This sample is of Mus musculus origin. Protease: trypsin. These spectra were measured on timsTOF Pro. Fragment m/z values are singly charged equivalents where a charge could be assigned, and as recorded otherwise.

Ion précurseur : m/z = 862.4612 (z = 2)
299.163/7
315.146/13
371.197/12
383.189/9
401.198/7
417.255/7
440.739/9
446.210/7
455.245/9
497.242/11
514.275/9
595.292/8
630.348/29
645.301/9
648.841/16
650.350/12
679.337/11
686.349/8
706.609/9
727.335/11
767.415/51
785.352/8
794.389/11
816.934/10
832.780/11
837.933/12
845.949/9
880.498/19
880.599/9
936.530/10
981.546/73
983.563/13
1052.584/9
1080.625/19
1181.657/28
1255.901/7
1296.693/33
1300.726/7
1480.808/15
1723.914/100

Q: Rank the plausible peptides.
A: GWALDTVTIHNEVLR
ID confidence: 0.99

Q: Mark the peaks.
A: 630.348 [y5], 767.415 [y6], 880.498 [y7], 981.546 [y8], 1080.625 [y9], 1181.657 [y10], 1296.693 [y11], 648.841 [y11^2+], 1480.808 [y13], 315.146 [b3], 1723.914 [parent]

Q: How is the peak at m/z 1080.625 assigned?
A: The ion y9 accounts for m/z 1080.625: the last 9 residues (VTIHNEVLR), charge 1+.

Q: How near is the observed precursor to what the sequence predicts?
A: Expected m/z 862.4599; deviation +1.5 ppm.

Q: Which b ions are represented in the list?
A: b3.